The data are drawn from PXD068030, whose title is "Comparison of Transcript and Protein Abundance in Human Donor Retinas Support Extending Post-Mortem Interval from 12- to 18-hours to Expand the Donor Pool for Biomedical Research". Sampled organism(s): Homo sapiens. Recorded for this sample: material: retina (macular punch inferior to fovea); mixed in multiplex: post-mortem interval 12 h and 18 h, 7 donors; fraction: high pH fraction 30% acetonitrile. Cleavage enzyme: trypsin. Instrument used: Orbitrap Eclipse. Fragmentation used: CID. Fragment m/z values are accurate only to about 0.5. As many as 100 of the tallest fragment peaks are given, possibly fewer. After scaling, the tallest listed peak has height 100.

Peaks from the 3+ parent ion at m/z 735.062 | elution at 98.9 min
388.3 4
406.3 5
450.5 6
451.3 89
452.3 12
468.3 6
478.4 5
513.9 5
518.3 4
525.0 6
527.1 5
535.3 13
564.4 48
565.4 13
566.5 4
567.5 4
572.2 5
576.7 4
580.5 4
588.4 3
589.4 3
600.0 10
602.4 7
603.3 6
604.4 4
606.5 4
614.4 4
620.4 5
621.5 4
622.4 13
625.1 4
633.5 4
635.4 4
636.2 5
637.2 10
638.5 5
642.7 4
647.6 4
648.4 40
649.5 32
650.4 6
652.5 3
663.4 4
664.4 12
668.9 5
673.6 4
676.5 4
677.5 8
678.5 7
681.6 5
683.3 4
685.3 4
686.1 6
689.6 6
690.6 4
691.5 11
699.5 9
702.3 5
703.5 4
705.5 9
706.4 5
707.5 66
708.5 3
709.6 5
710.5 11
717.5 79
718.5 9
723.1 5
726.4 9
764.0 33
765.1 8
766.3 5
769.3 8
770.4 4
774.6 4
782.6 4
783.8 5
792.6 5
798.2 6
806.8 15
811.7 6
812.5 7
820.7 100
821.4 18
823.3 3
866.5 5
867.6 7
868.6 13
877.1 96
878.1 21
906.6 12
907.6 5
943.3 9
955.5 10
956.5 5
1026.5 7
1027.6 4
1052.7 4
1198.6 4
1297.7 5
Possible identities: {"(+304.21)-AFDMWAGDVNDLLK(+304.21)": "99%"}
Modifications: a TMTpro tag on the N-terminus and a TMTpro tag on K14; Chemical formula: C88[13C]14H157N19[15N]4O28S; Monoisotopic mass: 2202.1640 Da; Matched intensity: 41%; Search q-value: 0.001; Protein: Protein FAM3A (FAM3A, P98173); Position in protein: 122-135; Protein's organism: Homo sapiens; Measured neutral mass: 2202.164 Da
Fragment matches: 451.3 [y(1)]; 564.4 [y(2)]; 677.5 [y(3)]; 792.6 [y(4)]; 906.6 [y(5)]; 769.3 [b(4)]; 955.5 [b(5)]; 1026.5 [b(6)]; 1198.6 [b(8)]; 600.0 [b(8)++]; 1297.7 [b(9)]; 764.0 [b(11)++]; 820.7 [b(12)++]; 877.1 [b(13)++]; 452.3 [y(1) isotope]; 565.4 [y(2) isotope]; 770.4 [b(4) isotope]; 907.6 [y(5) isotope]; 956.5 [b(5) isotope]; 1027.6 [b(6) isotope]